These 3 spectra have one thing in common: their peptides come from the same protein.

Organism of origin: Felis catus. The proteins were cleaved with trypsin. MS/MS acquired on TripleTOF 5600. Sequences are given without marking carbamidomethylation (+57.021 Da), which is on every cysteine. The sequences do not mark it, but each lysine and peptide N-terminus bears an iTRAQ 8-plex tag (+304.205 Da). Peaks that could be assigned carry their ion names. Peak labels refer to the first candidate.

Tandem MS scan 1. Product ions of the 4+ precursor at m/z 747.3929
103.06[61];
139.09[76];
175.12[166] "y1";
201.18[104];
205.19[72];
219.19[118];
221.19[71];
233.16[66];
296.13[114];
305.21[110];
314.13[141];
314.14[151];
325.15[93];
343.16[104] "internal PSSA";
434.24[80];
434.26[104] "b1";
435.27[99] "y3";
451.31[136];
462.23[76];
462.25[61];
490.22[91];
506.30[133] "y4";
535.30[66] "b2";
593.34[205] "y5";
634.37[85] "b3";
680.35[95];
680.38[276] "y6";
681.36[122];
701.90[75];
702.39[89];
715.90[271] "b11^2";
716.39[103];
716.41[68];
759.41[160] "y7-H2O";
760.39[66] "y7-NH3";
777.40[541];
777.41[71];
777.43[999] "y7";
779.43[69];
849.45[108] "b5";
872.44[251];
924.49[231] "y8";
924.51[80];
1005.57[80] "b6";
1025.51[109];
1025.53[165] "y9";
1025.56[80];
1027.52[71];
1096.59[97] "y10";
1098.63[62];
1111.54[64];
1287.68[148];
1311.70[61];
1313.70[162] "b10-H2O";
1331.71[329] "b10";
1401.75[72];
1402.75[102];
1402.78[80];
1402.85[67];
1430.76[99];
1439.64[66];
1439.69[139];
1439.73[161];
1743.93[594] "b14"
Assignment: ETVSQRPGATVPTDFATFPSSAFLR [99%]

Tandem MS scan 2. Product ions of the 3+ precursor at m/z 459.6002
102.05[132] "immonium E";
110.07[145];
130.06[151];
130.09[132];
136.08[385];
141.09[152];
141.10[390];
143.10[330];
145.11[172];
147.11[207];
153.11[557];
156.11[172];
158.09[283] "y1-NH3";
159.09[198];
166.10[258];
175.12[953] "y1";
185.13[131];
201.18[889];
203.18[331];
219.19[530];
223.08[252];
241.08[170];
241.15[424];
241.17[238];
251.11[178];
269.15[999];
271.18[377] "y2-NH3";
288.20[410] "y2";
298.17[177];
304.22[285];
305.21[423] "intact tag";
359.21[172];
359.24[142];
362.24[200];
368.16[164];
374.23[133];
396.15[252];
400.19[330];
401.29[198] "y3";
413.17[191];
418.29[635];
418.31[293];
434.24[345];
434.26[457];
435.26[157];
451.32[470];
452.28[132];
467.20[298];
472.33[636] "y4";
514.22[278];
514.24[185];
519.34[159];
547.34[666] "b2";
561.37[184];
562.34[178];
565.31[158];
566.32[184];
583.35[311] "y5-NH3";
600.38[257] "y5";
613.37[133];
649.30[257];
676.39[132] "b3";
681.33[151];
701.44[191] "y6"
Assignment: LEETQALLR [90%]

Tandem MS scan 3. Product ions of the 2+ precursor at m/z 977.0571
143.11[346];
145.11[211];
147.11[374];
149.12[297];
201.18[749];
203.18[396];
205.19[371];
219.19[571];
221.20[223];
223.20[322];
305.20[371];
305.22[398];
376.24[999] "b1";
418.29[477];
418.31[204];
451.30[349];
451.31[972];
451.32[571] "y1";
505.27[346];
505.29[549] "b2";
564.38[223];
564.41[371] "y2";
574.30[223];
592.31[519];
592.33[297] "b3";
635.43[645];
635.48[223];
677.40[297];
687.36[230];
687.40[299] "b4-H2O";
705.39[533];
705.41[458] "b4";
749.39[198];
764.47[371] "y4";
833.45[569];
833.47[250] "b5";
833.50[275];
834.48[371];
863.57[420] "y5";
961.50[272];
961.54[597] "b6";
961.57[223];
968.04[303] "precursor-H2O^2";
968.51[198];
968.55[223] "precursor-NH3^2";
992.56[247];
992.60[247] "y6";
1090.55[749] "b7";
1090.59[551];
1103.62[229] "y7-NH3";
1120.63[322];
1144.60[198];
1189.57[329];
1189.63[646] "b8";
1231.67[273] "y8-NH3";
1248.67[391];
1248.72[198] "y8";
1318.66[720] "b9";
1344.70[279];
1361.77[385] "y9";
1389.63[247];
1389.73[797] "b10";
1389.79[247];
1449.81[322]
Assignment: AESLQQEVEALK [99%]

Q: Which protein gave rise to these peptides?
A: Dynactin subunit 1 (DCTN1, A0ABI7YC85).

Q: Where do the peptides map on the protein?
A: AESLQQEVEALK (318-329), LEETQALLR (998-1006), ETVSQRPGATVPTDFATFPSSAFLR (1210-1234).

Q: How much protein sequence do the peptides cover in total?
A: 4% (46 of 1279 residues).